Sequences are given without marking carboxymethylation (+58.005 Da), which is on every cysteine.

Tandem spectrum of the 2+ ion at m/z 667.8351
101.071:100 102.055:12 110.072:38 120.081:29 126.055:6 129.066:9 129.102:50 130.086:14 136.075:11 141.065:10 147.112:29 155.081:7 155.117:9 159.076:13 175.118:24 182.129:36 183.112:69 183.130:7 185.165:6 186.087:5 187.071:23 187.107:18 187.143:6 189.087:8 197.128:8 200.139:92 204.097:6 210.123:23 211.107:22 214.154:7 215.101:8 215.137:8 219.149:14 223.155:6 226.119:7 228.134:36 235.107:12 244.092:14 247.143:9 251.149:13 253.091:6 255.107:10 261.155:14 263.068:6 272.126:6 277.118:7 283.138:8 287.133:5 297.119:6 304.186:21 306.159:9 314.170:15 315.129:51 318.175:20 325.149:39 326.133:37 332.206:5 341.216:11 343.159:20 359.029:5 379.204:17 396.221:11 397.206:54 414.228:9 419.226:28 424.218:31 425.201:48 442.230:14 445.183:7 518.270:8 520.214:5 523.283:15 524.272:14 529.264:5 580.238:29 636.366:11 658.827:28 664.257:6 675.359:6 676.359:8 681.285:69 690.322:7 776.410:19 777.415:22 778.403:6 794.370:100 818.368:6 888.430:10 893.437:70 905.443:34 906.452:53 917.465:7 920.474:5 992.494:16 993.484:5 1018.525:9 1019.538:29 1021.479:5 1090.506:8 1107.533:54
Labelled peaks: y1 at 147.112; y2 at 261.155; y3 at 318.175; y4 at 419.226; y5 at 580.238; y6 at 681.285; y7 at 794.370; y8 at 893.437; y10 at 1107.533; b2 at 228.134; b3 at 343.159; b4 at 442.230; y1-H2O at 129.102; y1-NH3 at 130.086; y6-NH3 at 664.257; y10-NH3 at 1090.506; b2-H2O at 210.123; b2-NH3 at 211.107; b3-H2O at 325.149; b3-NH3 at 326.133; b4-H2O at 424.218; b4-NH3 at 425.201; b5-H2O at 523.283; b5-NH3 at 524.272; b6-H2O at 636.366; a1 at 101.071; a2 at 200.139; parent-H2O++ at 658.827; int(TG-H2O) at 141.065; int(TG) at 159.076; int(VD-CO) at 187.107; int(IT-CO) at 187.143; int(IT-H2O) at 197.128; int(VD) at 215.101; int(IT) at 215.137; int(TC) at 263.068; int(VDV) at 314.170
Rank 1: QVDVVITCTGNK
Confidence: confident, 99%
Runners-up: nothing close
Calculated mass: 1333.6548 Da | Precursor mass error: +0.7 ppm | Backbone bonds with an ion: 10 of 11 | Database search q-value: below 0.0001
Further peaks fit a co-eluting peptide: ADQIETQQLMR/2 at m/z 666.83, with y1 at 175.118; b2 at 187.071; y2 at 306.159; b3 at 315.129; y5 at 675.359; y6 at 776.410; y7 at 905.443; y8 at 1018.525

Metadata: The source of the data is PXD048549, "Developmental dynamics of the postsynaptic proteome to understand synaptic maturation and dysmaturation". The study covers Callithrix jacchus and Mus musculus. Sample details: health: normal; time: adult; extract: postsynaptic density fraction. The proteins underwent trypsin digestion. Instrument: Q Exactive HF-X (fragmentation by HCD).